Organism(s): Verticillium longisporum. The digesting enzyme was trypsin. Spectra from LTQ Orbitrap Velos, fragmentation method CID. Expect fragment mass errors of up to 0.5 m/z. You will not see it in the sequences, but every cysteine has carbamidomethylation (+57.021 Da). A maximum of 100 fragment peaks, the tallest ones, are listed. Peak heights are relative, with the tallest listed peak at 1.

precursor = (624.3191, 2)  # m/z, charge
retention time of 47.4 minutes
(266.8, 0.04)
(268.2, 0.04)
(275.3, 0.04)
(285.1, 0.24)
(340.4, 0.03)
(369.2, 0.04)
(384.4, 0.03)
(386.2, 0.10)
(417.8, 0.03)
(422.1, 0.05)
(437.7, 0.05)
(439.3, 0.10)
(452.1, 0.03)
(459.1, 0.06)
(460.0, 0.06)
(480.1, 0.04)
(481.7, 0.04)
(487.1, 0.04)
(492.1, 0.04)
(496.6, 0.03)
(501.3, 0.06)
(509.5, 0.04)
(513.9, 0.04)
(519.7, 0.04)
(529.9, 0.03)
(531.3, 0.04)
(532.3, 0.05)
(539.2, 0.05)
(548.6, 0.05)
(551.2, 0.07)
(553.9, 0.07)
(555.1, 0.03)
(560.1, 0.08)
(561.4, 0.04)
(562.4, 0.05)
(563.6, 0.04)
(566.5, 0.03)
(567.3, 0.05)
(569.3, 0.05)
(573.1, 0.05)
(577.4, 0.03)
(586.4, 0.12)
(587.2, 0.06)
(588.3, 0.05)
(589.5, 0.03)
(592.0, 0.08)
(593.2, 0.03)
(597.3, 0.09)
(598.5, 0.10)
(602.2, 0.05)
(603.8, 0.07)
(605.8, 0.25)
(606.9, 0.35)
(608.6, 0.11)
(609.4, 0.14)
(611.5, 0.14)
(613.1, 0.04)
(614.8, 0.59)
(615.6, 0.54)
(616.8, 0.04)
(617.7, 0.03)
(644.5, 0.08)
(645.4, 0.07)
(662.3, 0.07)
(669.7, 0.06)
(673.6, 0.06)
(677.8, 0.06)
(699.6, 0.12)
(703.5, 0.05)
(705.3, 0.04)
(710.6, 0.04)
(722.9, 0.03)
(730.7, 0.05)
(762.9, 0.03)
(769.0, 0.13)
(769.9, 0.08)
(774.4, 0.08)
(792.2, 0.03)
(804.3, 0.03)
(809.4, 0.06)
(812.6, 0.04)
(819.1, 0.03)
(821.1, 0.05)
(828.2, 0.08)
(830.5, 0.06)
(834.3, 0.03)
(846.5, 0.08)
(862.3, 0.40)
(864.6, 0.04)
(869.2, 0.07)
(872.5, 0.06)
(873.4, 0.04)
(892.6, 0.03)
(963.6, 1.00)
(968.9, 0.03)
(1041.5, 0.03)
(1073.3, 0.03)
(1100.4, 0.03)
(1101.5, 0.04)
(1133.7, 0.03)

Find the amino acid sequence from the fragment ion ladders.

The neutral mass calculated from the precursor m/z 624.3191 and charge 2+ is 1246.624 Da.

With water plus a proton (19.018) as the starting point, the y ladder from the C-terminus reads:
y(n) 439.3: +420.3 = an unread stretch
y(n) 586.4: +147.1 = F
y(n) 699.6: +113.2 = L/I
y(n) 862.3: +162.7 = Y
y(n) 963.6: +101.3 = T
y(n) 1133.7: +170.1 = a gap (could be A + V, or G + L/I, in either order)
Mass difference, last y ion to MH+: 113.9 = N

b series (read from the N-terminus; start 1.007, a proton):
b(n) 285.1: +284.1 = a gap (could be F + H, or H + M(+15.99), or K/Q + R, in either order)
b(n) 386.2: +101.1 = T
b(n) 662.3: +276.1 = a gap (could be E + F, or E + M(+15.99), or L/I + Y, in either order)
b(n) 809.4: +147.1 = F
b(n) 1101.5: +292.1 = a gap (could be E + Y, in either order)
The gap from the last b ion to the whole peptide (MH+, less water) is 128.1, which corresponds to K/Q

These steps get as far as N[170.1]TYLF[292.1](K/Q), leaving the gaps open. Mass does not tell L from I, so L stands for either.

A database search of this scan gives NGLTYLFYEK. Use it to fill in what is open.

170.1 Da is GL, whose residues add up to 170.106.
292.1 Da is YE, whose residues add up to 292.106.
Calculated mass 1246.623 Da; observed 1246.624 Da.

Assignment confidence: 99%
Assignments: 268.2 = b3-NH3, 285.1 = b3, 369.2 = b4-NH3, 386.2 = b4, 439.3 = y3, 531.3 = b5-H2O, 532.3 = b5-NH3, 586.4 = y4, 614.8 = parent-H2O 2+, 644.5 = b6-H2O, 662.3 = b6, 699.6 = y5, 809.4 = b7, 862.3 = y6, 963.6 = y7, 1101.5 = b9, 1133.7 = y9